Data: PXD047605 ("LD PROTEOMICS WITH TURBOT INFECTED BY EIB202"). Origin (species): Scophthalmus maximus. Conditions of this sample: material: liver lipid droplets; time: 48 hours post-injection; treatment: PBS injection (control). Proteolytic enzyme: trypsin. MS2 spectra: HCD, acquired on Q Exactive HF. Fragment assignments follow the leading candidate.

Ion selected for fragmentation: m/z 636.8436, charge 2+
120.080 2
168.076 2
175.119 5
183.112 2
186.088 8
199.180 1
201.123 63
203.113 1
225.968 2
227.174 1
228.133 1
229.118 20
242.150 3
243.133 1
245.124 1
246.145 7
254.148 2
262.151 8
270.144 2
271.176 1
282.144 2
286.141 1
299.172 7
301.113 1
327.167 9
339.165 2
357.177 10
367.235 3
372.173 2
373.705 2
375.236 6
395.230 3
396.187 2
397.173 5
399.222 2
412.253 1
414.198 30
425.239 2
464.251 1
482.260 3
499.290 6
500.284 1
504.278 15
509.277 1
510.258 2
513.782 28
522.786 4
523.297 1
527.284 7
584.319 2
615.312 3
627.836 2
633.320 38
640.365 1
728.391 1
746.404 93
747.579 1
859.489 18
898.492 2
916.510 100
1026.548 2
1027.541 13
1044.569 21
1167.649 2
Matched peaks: 916.510 (y8), 746.404 (y6), 201.123 (a2), 633.320 (y5), 414.198 (b4), 513.782 (y9-H2O²⁺), 1044.569 (y9), 229.118 (b2), 859.489 (y7), 504.278 (y4), 1027.541 (y9-NH3), 357.177 (b3), 262.151 (y2), 186.088 (internal QG), 299.172 (internal LQG), 527.284 (b5), 375.236 (y3), 499.290 (a5), 397.173 (b4-NH3), 175.119 (y1), 522.786 (y9²⁺), 242.150 (internal LQ), 615.312 (y5-H2O), 510.258 (b5-NH3), 627.836 (p-H2O²⁺), 396.187 (b4-H2O), 339.165 (b3-H2O), 898.492 (y8-H2O), 373.705 (y6²⁺), 728.391 (y6-H2O), 199.180 (internal II-CO), 243.133 (internal IE), 412.253 (internal LQGI), 227.174 (internal II), 509.277 (b5-H2O), 640.365 (b6), 245.124 (y2-NH3)
Assignment: DLQGIIEEISR
ID confidence: 99%
Lower-ranked matches: none
Mods: none
Mass error: +0.4 ppm
Intensity explained: 90%
Cleavages seen: 9 of 10
Observed mass: 1271.673 Da
Order not shown by the fragments: D1-L2